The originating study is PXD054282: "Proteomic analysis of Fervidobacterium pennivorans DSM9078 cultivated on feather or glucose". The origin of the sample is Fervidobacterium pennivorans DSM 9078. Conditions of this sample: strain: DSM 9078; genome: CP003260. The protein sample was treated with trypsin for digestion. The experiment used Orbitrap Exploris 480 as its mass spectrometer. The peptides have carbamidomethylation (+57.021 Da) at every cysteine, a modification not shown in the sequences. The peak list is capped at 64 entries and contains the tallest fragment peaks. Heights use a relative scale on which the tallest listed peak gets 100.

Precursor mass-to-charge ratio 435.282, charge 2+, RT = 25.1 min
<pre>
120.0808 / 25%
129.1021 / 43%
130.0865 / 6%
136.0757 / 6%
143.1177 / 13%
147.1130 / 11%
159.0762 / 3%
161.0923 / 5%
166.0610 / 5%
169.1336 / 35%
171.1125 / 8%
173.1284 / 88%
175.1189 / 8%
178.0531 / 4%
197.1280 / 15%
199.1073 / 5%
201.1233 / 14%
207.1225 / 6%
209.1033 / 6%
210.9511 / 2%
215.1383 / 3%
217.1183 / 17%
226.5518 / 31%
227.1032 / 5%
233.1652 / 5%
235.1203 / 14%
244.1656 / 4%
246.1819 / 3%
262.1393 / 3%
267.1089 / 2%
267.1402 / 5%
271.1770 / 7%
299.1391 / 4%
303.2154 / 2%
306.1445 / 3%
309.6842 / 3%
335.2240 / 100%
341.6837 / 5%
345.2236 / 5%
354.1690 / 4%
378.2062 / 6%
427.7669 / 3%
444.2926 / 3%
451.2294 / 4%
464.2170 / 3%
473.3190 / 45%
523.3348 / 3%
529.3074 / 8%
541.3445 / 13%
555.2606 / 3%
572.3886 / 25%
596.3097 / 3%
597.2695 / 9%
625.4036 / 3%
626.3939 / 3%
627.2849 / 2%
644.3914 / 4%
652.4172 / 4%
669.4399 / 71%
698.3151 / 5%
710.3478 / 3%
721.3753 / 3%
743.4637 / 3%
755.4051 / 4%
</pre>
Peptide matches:
1. SLPVGLRK [98%]
Mods: none | Theoretical neutral mass: 868.5494 Da | Bonds covered: 5 of 7 | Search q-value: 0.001 | Observed mass: 868.549 Da
Peak identities:
- y6^2, 335.2240
- a2, 173.1284
- y6, 669.4399
- y4, 473.3190
- y1-18, 129.1021
- internal-PV-28, 169.1336
- y5, 572.3886
- internal-PV, 197.1280
- b2, 201.1233
- internal-GL-28, 143.1177
- y1, 147.1130
- internal-GL, 171.1125
- y1-17, 130.0865
- y6-17, 652.4172
- internal-PVGLR, 523.3348
- y2, 303.2154